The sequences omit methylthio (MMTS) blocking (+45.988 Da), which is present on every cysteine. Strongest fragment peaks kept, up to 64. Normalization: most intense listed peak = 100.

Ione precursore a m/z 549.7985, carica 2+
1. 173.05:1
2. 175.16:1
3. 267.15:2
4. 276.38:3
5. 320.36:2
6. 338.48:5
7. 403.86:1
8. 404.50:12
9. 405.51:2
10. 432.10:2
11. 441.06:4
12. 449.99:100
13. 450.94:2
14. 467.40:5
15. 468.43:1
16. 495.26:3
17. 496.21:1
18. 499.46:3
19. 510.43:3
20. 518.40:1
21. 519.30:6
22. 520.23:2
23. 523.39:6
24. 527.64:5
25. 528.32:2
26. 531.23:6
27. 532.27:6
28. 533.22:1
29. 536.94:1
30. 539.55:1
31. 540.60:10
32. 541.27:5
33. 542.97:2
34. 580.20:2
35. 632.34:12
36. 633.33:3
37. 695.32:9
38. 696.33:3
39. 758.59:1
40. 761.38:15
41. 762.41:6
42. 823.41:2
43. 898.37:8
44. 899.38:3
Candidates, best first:
#1 TVHELDKTR: 99%
Modifications: none
Formula: C46H79N15O16
Monoisotopic mass: 1097.5829 Da
Intensity explained: 76%
Bond coverage: 7 of 8
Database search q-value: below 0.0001
Protein match: Uncharacterized protein (BEMITA_LOCUS10626, A0A9P0AJV3)
Protein positions: 68-76
Taxon: Bemisia tabaci
Measured neutral mass: 1097.582 Da
Explained peaks: {"y2": 276.38, "y3": 404.50, "y3 isotope": 405.51, "y7++": 449.99, "b4": 467.40, "b4 isotope": 468.43, "y8++": 499.46, "y4": 519.30, "y4 isotope": 520.23, "prec-H2O++": 540.60, "b5": 580.20, "y5": 632.34, "y5 isotope": 633.33, "b6": 695.32, "b6 isotope": 696.33, "y6": 761.38, "y6 isotope": 762.41, "b7": 823.41, "y7": 898.37, "y7 isotope": 899.38}

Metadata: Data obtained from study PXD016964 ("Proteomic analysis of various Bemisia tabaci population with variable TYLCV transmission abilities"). The sample derives from Bemisia tabaci. The sample: material: whole adult insects; medium: cotton seedlings. Digestion was done with trypsin. The mass spectrometer was LTQ Orbitrap Velos. Fragments were measured at unit resolution, so match them within 0.5 m/z.